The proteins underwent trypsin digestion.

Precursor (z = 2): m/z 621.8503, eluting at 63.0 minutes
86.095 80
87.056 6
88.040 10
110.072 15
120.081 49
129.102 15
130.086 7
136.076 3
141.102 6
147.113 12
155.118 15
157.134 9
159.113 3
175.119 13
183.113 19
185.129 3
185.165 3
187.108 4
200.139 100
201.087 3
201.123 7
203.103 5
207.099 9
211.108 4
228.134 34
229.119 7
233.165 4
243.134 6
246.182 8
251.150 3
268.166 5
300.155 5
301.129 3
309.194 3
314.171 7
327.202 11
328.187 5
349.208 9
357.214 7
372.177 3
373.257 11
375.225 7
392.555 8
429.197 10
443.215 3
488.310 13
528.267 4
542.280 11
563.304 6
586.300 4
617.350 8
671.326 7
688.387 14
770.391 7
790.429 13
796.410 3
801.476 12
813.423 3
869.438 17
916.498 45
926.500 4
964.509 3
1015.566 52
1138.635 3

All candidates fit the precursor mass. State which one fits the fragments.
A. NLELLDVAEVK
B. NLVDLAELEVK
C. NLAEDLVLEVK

(B)
Ion types: b and y; matched: 5 for A, 11 for B and 6 for C.

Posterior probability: 99%
Peak labels:
147.113	y1 +K
246.182	y2 +V
375.225	y3 +E
488.310	y4 +L
617.350	y5 +E
688.387	y6 +A
801.476	y7 +L
916.498	y8 +D
1015.566	y9 +V
228.134	b2 +NL
327.202	b3 +V
129.102	y1-H2O
130.086	y1-NH3
357.214	y3-H2O
211.108	b2-NH3
309.194	b3-H2O
87.056	a1
200.139	a2
157.134	internal-LA-CO
185.129	internal-LA
201.087	internal-AE
201.123	internal-DL-CO
229.119	internal-DL
243.134	internal-EL
300.155	internal-DLA
314.171	internal-LAE
328.187	internal-LVD
372.177	internal-ELE
429.197	internal-DLAE
443.215	internal-AELE
86.095	immonium L/I
88.040	immonium D